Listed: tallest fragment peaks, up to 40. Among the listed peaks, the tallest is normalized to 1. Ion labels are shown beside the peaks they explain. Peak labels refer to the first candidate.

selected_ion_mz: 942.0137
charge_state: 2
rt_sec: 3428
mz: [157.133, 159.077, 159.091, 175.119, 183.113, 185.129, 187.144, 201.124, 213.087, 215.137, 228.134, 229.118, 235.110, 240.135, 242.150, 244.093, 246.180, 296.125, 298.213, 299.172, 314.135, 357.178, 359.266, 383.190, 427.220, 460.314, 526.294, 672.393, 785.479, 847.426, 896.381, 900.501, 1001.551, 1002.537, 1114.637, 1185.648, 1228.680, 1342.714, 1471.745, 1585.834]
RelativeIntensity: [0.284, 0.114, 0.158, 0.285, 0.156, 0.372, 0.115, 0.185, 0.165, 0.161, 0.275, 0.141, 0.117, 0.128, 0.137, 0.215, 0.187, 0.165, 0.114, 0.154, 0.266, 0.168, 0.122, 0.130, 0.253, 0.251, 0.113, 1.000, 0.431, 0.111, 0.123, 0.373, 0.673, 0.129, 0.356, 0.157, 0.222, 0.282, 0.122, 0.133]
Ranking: no reliable match

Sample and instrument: Metaproteomic survey of the coral holobiont in nine reef-building coral species sampled as apparently healthy colonies or colonies with Stony Coral Tissue Loss Disease (SCTLD), to find molecular traits of disease progression shared across species. The runs here cover six species. Sample details: organism: Meandrina meandrites; material: coral nubbin (tissue with skeleton). Enzyme: trypsin. The spectra were recorded on Orbitrap Fusion Lumos.